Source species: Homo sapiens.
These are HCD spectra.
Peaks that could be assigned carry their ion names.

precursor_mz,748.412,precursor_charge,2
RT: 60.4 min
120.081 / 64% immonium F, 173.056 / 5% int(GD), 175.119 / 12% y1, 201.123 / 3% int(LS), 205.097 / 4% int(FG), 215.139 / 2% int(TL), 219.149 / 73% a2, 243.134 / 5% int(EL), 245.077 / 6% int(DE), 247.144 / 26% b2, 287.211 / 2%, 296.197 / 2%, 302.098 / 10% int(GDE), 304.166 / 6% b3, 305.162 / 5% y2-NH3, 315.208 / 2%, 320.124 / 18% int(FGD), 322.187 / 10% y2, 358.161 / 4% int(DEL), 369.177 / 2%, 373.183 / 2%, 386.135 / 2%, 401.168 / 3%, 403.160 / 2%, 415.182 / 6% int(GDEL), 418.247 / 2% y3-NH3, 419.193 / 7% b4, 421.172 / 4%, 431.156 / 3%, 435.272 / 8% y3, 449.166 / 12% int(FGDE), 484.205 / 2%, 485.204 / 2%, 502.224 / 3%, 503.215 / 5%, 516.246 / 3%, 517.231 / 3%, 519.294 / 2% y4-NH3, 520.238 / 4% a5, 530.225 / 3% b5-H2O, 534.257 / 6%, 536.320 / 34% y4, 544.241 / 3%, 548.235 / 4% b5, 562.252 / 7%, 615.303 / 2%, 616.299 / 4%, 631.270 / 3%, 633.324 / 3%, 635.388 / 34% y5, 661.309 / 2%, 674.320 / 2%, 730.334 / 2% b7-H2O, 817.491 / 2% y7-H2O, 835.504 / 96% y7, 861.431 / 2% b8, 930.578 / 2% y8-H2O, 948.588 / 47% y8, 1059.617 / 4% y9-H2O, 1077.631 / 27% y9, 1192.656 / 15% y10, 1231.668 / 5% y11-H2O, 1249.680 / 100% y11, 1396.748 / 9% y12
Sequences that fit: {"VFGDELSLVTLFR": 0.99}
Molecular formula: C70H110N16O20
Calculated monoisotopic mass: 1494.8082 Da
Bond coverage: 11 of 12
Protein match: Tumor necrosis factor ligand superfamily member 13B (TNFSF13B, Q9Y275)
Position in protein: 219-231
Species: Homo sapiens
Measured neutral mass: 1494.809 Da
Residues the ladder does not order: S7-L8